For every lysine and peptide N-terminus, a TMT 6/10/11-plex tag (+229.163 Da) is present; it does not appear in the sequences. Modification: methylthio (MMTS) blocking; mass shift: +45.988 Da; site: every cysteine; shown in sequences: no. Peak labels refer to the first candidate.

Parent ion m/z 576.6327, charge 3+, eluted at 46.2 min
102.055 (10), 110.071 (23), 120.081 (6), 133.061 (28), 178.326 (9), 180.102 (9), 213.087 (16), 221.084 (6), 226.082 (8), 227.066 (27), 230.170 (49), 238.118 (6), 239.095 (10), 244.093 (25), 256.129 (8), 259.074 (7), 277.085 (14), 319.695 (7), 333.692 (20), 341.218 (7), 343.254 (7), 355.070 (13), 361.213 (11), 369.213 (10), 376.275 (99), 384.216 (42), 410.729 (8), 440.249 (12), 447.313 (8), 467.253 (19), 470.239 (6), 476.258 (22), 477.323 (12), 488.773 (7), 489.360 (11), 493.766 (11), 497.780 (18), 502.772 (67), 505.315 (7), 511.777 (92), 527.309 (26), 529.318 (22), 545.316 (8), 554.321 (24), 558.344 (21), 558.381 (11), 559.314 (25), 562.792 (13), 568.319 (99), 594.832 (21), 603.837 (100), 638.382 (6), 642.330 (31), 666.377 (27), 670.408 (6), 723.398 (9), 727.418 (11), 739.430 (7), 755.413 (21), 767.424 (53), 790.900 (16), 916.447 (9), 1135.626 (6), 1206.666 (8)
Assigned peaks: y1 133.061, b1 343.254, b3 529.318, b4 666.377, b4^2 333.692, b5 767.424, b5^2 384.216, b7^2 476.258, b8^2 511.777, b9 1135.626, b9^2 568.319, b10 1206.666, b10^2 603.837, y2-H2O 244.093, b7-H2O^2 467.253, b8-H2O^2 502.772, b9-H2O^2 559.314, b10-H2O^2 594.832, a4 638.382, a5 739.430, int PSA-H2O 238.118, int PSA 256.129, int M[+15.9949]E-H2O 259.074, int M[+15.9949]E 277.085, int PSAL 369.213, int PSALA 440.249, imm(E) 102.055, imm(H) 110.071, cleaved tag 230.170
Proposed sequence: IGEHTPSALAIM[+15.9949]EN (0.99)
Modifications: oxidation on M12 | Matched intensity: 61% | Backbone bonds with an ion: 9 of 13 | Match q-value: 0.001 | From protein: Fructose-bisphosphate aldolase A (Aldoa, P05064) | Species: Mus musculus | Residues the ladder does not order: G2-E3, P6-S7, I11-E13

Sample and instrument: The sample originates from Mus musculus. Sample conditions: strain: C57BL/6J; material: quadriceps muscle; extract: TiO2 phosphopeptide enrichment (acetyl-lysine flow-through); sex: female; mixed groups: young, aged, aged + Corylin, pooled reference. Protease for the digest: trypsin. Mass spectrometer used: Orbitrap Fusion Lumos.